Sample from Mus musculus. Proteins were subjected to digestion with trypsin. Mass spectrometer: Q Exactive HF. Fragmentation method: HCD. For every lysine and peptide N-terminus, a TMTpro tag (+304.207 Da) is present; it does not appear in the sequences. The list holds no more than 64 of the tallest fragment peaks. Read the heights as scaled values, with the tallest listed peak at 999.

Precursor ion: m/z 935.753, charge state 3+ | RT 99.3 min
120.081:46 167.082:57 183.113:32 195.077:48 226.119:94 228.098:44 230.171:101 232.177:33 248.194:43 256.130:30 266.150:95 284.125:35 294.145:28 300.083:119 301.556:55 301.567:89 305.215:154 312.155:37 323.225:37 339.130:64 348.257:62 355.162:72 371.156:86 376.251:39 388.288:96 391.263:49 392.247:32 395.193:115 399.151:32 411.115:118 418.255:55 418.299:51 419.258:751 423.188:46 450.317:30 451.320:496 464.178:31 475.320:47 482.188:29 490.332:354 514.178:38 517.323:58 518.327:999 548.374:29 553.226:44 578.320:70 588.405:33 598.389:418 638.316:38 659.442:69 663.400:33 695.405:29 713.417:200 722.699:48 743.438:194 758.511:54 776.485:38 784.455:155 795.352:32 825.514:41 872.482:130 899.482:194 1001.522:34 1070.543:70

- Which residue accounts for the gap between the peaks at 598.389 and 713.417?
  They sit 115.028 apart, and that matches aspartate (D) (residue mass 115.027).

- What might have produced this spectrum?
  NVPQEES[+79.9663]LEDS[+79.9663]DVDADFK (confidence 99%)

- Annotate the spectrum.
  451.320: y1, 598.389: y2, 713.417: y3, 784.455: y4, 899.482: y5, 419.258: b1, 518.327: b2, 743.438: b4, 872.482: b5, 1001.522: b6, 695.405: y3-H2O, 1070.543: b7-H3PO4, 391.263: a1, 490.332: a2, 226.119: PQ internal, 355.162: PQE internal, 120.081: immonium F, 305.215: tag ion

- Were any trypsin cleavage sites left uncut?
  Count: 0.

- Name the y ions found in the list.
  y1, y2, y3, y4 and y5.

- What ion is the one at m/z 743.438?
  m/z 743.438: b4, the first 4 residues (NVPQ), charge 1+.

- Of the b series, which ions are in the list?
  b1, b2, b4, b5 and b6.